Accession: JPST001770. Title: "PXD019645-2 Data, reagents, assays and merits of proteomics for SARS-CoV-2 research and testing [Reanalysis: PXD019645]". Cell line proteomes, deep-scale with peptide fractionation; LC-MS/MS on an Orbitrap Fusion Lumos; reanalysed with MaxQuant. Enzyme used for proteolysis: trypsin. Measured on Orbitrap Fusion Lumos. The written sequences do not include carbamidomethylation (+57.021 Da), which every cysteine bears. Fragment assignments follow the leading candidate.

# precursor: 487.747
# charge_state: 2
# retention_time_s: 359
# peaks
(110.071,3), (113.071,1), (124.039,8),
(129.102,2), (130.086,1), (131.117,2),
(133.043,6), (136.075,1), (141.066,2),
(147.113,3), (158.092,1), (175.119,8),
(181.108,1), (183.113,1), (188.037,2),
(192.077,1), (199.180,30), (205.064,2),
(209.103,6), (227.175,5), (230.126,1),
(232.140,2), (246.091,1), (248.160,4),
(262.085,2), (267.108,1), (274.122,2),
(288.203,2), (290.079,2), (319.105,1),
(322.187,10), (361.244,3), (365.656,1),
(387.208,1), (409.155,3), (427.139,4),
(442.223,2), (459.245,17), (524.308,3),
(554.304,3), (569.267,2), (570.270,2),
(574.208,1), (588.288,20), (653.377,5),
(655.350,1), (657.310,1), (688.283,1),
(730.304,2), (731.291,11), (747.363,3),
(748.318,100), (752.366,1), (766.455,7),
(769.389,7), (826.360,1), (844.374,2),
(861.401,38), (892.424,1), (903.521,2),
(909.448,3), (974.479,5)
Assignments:
mz,ion
110.071,immonium H
133.043,immonium C(cam)
158.092,y1-NH3
175.119,y1
199.180,a2
227.175,b2
262.085,internal CE-CO
267.108,internal EH
274.122,internal LC
290.079,internal CE
322.187,y2
365.656,y5-H2O++
387.208,b3
427.139,internal CEH
442.223,y3-NH3
459.245,y3
574.208,internal CEHF
588.288,y4
730.304,y5-H2O
731.291,y5-NH3
748.318,y5
844.374,y6-NH3
861.401,y6
974.479,p
Assignment: LLCEHFR - 99%
Elemental formula: C43H67N13O11S
Bond coverage: 6 of 6